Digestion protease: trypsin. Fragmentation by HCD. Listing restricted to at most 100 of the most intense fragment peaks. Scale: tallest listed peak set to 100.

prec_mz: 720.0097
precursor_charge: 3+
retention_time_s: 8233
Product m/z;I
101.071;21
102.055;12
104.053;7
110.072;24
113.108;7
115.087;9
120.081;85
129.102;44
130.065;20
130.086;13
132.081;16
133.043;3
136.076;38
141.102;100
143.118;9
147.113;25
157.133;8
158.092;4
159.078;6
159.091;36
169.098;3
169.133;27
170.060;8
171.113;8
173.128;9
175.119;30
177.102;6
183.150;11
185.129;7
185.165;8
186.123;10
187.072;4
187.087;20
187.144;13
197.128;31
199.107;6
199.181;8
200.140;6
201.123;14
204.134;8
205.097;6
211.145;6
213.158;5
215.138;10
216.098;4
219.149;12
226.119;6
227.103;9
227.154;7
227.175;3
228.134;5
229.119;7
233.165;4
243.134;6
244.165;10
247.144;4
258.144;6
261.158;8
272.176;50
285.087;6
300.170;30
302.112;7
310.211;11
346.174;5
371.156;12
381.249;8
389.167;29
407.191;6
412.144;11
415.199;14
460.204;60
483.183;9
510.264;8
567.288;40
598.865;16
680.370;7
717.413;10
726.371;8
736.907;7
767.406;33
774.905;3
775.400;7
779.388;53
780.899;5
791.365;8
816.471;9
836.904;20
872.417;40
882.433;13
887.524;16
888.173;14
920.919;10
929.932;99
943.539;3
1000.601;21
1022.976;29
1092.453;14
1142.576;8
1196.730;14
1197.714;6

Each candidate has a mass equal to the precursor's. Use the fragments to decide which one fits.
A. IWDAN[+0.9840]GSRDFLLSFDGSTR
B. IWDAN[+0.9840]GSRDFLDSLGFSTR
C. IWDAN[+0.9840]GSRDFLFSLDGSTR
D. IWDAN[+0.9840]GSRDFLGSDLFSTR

B, which is IWDAN[+0.9840]GSRDFLDSLGFSTR.

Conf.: high, 99%
Fragment matches: 175.12 y(1)+ | 510.26 y(4)+ | 567.29 y(5)+ | 680.37 y(6)+ | 767.41 y(7)+ | 882.43 y(8)+ | 1142.58 y(10)+ | 779.39 y(14)++ | 836.90 y(15)++ | 872.42 y(16)++ | 929.93 y(17)++ | 1022.98 y(18)++ | 300.17 b(2)+ | 415.20 b(3)+ | 158.09 y(1)-NH3+ | 346.17 y(3)-NH3+ | 920.92 y(17)-H2O++ | 272.18 a(2)+ | 258.14 int SLG | 120.08 Imm-F | 159.09 Imm-W